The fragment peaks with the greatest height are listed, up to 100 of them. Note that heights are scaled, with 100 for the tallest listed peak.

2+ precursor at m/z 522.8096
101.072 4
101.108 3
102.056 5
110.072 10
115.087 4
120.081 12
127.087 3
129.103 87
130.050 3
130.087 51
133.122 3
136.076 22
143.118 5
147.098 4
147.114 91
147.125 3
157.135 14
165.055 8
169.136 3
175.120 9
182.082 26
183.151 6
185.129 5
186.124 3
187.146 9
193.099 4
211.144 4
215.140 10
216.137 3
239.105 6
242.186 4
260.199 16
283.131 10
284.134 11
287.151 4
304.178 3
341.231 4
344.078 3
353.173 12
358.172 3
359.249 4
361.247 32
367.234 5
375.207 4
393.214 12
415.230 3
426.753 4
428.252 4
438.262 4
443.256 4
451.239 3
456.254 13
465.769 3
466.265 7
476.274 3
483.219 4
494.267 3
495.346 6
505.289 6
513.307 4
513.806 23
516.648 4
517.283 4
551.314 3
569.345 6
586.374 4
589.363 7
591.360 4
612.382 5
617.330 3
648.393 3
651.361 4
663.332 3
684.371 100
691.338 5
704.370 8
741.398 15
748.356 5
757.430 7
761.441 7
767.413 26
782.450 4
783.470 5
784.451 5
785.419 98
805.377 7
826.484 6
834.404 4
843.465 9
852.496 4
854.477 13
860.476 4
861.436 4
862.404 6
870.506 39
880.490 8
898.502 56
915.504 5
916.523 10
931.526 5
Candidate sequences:
#1 AIRDIDTLK (98%)
Modified residues: none | Formula: C45H81N13O15 | Monoisotopic mass: 1043.5975 Da | Precursor mass error: +6.8 ppm | Matched intensity: 63% | Cleavages seen: 7 of 8 | Source protein: Uncharacterized protein (SAMN02745219_03542, A0A1M6MW30) | Order taken from the database: A1-I2
Peak labels: y1 at 147.114 | y2 at 260.199 | y3 at 361.247 | y4 at 476.274 | y5 at 589.363 | b2 at 185.129 | b3 at 341.231 | b4 at 456.254 | b5 at 569.345 | b6 at 684.371 | b7 at 785.419 | b7(2+) at 393.214 | b8 at 898.502 | y1-H2O at 129.103 | y1-NH3 at 130.087 | y2-H2O at 242.186 | y7-NH3 at 843.465 | b7-H2O at 767.413 | b8-H2O at 880.490 | a2 at 157.135 | a7 at 757.430 | a8 at 870.506 | p-H2O(2+) at 513.806 | int. TL-CO at 187.146 | int. TL at 215.140 | imm(K) at 101.108

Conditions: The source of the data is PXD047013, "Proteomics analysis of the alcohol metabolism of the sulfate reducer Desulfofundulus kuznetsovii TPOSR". Sample source (organism): Desulfofundulus sp. TPOSR. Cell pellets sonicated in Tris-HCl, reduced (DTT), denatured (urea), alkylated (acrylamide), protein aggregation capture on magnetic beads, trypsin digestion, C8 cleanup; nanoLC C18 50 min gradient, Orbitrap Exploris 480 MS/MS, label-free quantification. The sample: strain: TPOSR (DSM 110707); genome: GCF_011393055.1; material: cells; treatment: methanol (20 mM) as electron donor; time: mid-exponential phase. Digestion enzyme: trypsin. Spectra were recorded on Orbitrap Exploris 480 using HCD fragmentation.